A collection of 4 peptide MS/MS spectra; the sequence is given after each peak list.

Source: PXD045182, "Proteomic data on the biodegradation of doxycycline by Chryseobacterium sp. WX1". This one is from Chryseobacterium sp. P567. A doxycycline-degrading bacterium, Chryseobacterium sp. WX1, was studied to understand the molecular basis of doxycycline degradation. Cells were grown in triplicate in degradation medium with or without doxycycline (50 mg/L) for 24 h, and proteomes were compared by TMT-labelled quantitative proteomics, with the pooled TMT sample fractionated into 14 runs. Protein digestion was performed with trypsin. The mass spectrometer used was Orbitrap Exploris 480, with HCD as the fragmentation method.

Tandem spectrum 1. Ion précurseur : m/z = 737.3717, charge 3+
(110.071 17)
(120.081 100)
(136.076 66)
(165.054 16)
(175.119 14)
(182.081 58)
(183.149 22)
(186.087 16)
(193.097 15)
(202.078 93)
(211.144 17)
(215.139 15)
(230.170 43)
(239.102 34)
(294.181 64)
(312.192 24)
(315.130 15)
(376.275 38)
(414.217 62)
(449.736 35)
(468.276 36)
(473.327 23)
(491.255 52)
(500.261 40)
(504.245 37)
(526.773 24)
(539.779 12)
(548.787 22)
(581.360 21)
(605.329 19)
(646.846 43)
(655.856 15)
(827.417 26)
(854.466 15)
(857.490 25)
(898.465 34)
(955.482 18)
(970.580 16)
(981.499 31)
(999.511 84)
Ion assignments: 182.081 (y1 +Y) | 239.102 (y2 +G) | 468.276 (b2 +[TMT6plex]-TH) | 581.360 (b3 +L) | 414.217 (b5^2+ +MD) | 898.465 (b6 +A) | 449.736 (b6^2+) | 999.511 (b7 +T) | 500.261 (b7^2+) | 548.787 (b8^2+ +P) | 605.329 (b9^2+ +L) | 655.856 (b10^2+ +T) | 981.499 (b7-H2O) | 491.255 (b7-H2O^2+) | 539.779 (b8-H2O^2+) | 646.846 (b10-H2O^2+) | 183.149 (internal-PL-CO) | 186.087 (internal-GQ) | 211.144 (internal-PL) | 215.139 (internal-LT) | 294.181 (internal-TPL-H2O) | 312.192 (internal-TPL) | 315.130 (internal-GQE) | 110.071 (immonium H) | 120.081 (immonium F) | 136.076 (immonium Y) | 230.170 (cleaved tag)
What it could be:
  [TMT6plex]-THLMDATPLTLGQEFSGY (prob. 99%)

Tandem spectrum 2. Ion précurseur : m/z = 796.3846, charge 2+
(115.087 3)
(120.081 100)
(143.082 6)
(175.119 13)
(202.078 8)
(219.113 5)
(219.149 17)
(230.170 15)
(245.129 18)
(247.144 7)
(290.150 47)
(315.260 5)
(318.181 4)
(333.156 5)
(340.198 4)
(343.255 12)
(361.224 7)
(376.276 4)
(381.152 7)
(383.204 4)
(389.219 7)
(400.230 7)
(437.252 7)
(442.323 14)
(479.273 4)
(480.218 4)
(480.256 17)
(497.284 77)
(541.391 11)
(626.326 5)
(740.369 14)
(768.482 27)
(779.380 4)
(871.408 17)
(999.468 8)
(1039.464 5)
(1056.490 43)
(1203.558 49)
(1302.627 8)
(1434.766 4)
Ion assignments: 175.119 (y1 +R) | 400.230 (y4 +PGA) | 497.284 (y5 +P) | 626.326 (y6 +E) | 740.369 (y7 +N) | 871.408 (y8 +M) | 999.468 (y9 +Q) | 1056.490 (y10 +G) | 1203.558 (y11 +F) | 1302.627 (y12 +V) | 143.082 (b2 +AA) | 290.150 (b3 +F) | 389.219 (b4 +V) | 383.204 (y4-NH3) | 480.256 (y5-NH3) | 1039.464 (y10-NH3) | 115.087 (a2) | 361.224 (a4) | 219.113 (internal-AF) | 219.149 (internal-FV-CO) | 247.144 (internal-FV) | 318.181 (internal-AFV) | 333.156 (internal-FGQ) | 120.081 (immonium F)
What it could be:
  AAFVFGQMNEPPGAR (prob. 99%)

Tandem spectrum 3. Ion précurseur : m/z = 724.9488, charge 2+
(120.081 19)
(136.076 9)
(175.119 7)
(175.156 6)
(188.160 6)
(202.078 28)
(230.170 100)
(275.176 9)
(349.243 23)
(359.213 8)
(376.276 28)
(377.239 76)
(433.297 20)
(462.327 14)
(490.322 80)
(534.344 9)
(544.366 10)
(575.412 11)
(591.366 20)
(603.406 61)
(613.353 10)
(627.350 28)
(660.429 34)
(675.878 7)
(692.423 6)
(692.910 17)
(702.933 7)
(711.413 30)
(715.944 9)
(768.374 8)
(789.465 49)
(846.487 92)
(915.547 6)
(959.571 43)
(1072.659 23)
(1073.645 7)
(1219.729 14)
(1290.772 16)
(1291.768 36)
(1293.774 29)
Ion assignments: 376.276 (y1 +K[TMT6plex]) | 433.297 (y2 +G) | 534.344 (y3 +T) | 591.366 (y4 +G) | 789.465 (y6 +PT) | 846.487 (y7 +G) | 959.571 (y8 +L) | 1072.659 (y9 +L) | 377.239 (b1 +[TMT6plex]-F) | 490.322 (b2 +L) | 603.406 (b3 +L) | 660.429 (b4 +G) | 915.547 (b7 +PTG) | 349.243 (a1) | 462.327 (a2) | 575.412 (a3) | 715.944 (p-H2O^2+) | 120.081 (immonium F) | 230.170 (cleaved tag)
What it could be:
  [TMT6plex]-FLLGPTGTGK[TMT6plex] (prob. 99%)

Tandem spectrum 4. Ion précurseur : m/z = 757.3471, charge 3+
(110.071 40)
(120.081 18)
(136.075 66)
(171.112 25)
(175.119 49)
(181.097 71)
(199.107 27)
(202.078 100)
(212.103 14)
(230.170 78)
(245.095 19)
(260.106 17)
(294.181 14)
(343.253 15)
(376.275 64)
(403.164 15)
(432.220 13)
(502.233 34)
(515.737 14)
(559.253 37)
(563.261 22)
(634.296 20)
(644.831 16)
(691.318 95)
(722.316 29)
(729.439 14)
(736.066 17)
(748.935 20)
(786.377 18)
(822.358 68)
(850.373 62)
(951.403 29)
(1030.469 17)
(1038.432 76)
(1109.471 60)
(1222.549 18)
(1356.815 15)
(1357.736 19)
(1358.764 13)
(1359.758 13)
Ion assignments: 175.119 (y1 +R) | 432.220 (y3 +QE) | 563.261 (y4 +M) | 634.296 (y5 +A) | 691.318 (y6 +G) | 822.358 (y7 +M) | 951.403 (y8 +E) | 1038.432 (y9 +S) | 1109.471 (y10 +A) | 1222.549 (y11 +L) | 245.095 (b2 +M[Oxidation]P) | 403.164 (b4 +SA) | 502.233 (b5 +V) | 559.253 (b6 +G) | 722.316 (b7 +Y) | 850.373 (b8 +Q) | 181.097 (b2-CH4SO) | 786.377 (b8-CH4SO) | 1030.469 (b10-H2O) | 171.112 (internal-AV) | 199.107 (internal-PT) | 260.106 (internal-MQ) | 136.075 (immonium Y)
What it could be:
  M[Oxidation]PSAVGYQPTLASEMGAMQER (prob. 98%)